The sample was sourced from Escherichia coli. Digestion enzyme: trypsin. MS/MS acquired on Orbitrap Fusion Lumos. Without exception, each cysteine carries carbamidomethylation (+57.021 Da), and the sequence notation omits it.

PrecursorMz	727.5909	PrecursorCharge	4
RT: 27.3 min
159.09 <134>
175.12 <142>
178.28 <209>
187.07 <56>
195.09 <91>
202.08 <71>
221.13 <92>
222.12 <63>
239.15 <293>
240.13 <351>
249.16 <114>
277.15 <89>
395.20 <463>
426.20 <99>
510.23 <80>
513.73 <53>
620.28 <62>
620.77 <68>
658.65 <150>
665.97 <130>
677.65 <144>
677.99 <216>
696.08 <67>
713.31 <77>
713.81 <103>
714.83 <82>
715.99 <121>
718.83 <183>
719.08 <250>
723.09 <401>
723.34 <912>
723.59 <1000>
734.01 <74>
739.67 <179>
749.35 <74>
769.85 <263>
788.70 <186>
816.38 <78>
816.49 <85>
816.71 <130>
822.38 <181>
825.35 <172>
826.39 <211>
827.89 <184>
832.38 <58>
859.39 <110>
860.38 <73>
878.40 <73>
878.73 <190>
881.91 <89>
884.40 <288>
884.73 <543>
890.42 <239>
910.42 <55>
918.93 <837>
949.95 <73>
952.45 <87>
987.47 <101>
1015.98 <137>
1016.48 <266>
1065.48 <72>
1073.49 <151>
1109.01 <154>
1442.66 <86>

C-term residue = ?
Residue: arginine (R).

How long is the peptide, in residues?
The peptide has 25 residues.

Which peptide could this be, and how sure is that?
1) QKGETFADGHGQLLNTNRDWEDGYR (99%)

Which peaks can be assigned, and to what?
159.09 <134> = imm. W
175.12 <142> = y1
178.28 <209> = none
187.07 <56> = internal GE
195.09 <91> = internal GH
202.08 <71> = none
221.13 <92> = none
222.12 <63> = none
239.15 <293> = b2-18
240.13 <351> = b2-17
249.16 <114> = none
277.15 <89> = none
395.20 <463> = y3
426.20 <99> = b4-17
510.23 <80> = y4
513.73 <53> = none
620.28 <62> = b12-17^2+
620.77 <68> = b12-17^2+ 13C
658.65 <150> = y16^3+
665.97 <130> = none
677.65 <144> = y17^3+
677.99 <216> = y17^3+ 13C
696.08 <67> = none
713.31 <77> = y11^2+
713.81 <103> = y11^2+ 13C
714.83 <82> = none
715.99 <121> = y18^3+
718.83 <183> = none
719.08 <250> = none
723.09 <401> = parent-18^4+
723.34 <912> = parent-17^4+
723.59 <1000> = parent-17^4+ 13C
734.01 <74> = none
739.67 <179> = y19^3+
749.35 <74> = none
769.85 <263> = y12^2+
788.70 <186> = y20^3+
816.38 <78> = none
816.49 <85> = none
816.71 <130> = none
822.38 <181> = y21^3+
825.35 <172> = y6
826.39 <211> = y13^2+
827.89 <184> = none
832.38 <58> = none
859.39 <110> = b8-18
860.38 <73> = b8-17
878.40 <73> = none
878.73 <190> = none
881.91 <89> = y14-17^2+
884.40 <288> = y23^3+
884.73 <543> = y23^3+ 13C
890.42 <239> = y14^2+
910.42 <55> = y15-17^2+
918.93 <837> = y15^2+
949.95 <73> = none
952.45 <87> = none
987.47 <101> = y16^2+
1015.98 <137> = y17^2+
1016.48 <266> = y17^2+ 13C
1065.48 <72> = none
1073.49 <151> = y18^2+
1109.01 <154> = y19^2+
1442.66 <86> = none

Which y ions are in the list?
y1, y3, y4, y6, y11, y12, y13, y14, y15, y16, y17, y18, y19, y20, y21 and y23.